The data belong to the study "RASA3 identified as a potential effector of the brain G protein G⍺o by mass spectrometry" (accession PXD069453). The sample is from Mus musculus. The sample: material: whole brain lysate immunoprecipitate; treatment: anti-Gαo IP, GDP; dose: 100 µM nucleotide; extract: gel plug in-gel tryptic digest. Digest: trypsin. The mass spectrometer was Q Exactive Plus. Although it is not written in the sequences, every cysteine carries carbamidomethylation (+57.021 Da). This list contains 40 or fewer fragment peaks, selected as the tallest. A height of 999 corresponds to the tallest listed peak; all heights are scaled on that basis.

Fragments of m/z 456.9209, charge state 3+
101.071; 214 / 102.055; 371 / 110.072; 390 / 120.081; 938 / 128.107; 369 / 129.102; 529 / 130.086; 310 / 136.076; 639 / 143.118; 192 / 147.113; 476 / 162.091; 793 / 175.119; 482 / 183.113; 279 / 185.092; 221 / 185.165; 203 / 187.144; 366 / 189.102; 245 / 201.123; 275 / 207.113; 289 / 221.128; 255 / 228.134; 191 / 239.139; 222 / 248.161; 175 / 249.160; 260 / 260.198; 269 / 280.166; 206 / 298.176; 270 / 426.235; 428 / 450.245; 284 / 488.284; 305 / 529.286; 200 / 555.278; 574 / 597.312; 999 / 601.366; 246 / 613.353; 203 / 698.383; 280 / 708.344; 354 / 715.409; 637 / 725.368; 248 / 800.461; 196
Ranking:
1) PSLQEVNLNNIK (secure)
PTMs: none
Molecular formula: C59H101N17O20
Theoretical neutral mass: 1367.7409 Da
Error: -0.0 ppm
Explained intensity: 37%
Cleavages seen: 9 of 11
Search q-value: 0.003
Observed mass: 1367.741 Da
Order taken from the database: P1-S2
Annotation: 147.113: y1; 260.198: y2; 488.284: y4; 601.366: y5; 715.409: y6; 185.092: b2; 298.176: b3; 426.235: b4; 555.278: b5; 129.102: y1-H2O; 130.086: y1-NH3; 698.383: y6-NH3; 280.166: b3-H2O; 101.071: imm. Q; 102.055: imm. E